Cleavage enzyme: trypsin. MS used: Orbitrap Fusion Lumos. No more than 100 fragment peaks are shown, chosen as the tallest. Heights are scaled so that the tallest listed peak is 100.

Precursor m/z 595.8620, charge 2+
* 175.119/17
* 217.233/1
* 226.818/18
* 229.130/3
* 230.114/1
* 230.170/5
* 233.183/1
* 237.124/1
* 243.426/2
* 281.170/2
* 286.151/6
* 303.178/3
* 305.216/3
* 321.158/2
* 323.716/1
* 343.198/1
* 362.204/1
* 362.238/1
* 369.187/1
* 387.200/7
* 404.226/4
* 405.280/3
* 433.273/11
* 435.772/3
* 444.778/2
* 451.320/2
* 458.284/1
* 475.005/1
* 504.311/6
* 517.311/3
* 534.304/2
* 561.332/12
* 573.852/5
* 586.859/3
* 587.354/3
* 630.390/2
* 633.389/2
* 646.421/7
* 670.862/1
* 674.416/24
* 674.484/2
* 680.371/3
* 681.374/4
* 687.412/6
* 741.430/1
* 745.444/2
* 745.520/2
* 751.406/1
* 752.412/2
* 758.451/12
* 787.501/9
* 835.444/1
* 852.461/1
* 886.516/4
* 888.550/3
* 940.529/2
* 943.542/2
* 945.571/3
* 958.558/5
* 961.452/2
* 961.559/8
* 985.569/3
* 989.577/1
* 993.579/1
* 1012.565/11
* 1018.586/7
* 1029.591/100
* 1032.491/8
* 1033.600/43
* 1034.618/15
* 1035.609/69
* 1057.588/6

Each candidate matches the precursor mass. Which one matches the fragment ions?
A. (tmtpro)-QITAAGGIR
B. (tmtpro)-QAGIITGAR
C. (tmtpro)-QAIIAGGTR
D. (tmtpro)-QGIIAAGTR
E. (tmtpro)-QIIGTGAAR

The answer is B.

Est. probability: 99%
Annotation: 674.416 [b4], 175.119 [y1], 561.332 [b3], 758.451 [y8], 433.273 [b1], 787.501 [b5], 387.200 [y4-NH3], 646.421 [a4], 687.412 [y7], 504.311 [b2], 286.151 [y3-NH3], 404.226 [y4], 305.216 [whole tag], 587.354 [parent-NH3(2+)], 405.280 [a1], 517.311 [y5], 586.859 [parent-H2O(2+)], 229.130 [y2-NH3], 945.571 [b7], 303.178 [y3], 888.550 [b6], 630.390 [y6], 343.198 [int ITGA], 741.430 [y8-NH3], 230.114 [int TGA]